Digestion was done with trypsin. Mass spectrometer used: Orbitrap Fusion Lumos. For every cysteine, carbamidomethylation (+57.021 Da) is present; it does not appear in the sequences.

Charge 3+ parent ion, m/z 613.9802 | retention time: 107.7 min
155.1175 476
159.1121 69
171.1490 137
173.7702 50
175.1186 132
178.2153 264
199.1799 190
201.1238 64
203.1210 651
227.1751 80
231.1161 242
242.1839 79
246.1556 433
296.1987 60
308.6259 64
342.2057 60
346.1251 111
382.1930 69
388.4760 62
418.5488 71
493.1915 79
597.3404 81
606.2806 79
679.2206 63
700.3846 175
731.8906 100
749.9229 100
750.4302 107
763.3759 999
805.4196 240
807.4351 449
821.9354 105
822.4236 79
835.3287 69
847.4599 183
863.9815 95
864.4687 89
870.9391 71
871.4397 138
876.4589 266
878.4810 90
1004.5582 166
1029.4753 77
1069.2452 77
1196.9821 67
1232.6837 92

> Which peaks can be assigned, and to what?
- y1, 175.1186
- y2, 246.1556
- y7, 763.3759
- y7 2+, 382.1930
- y8, 876.4589
- y9, 1004.5582
- y11, 1232.6837
- y13 2+, 731.8906
- y14 2+, 805.4196
- y15 2+, 870.9391
- b2, 231.1161
- a2, 203.1210
- TED internal, 346.1251
- FTED internal, 493.1915
- y15 2+ isotope, 871.4397

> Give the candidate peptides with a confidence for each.
VMFTEDLKLPASFDAR
Est. probability: 0.99
Other candidates: none found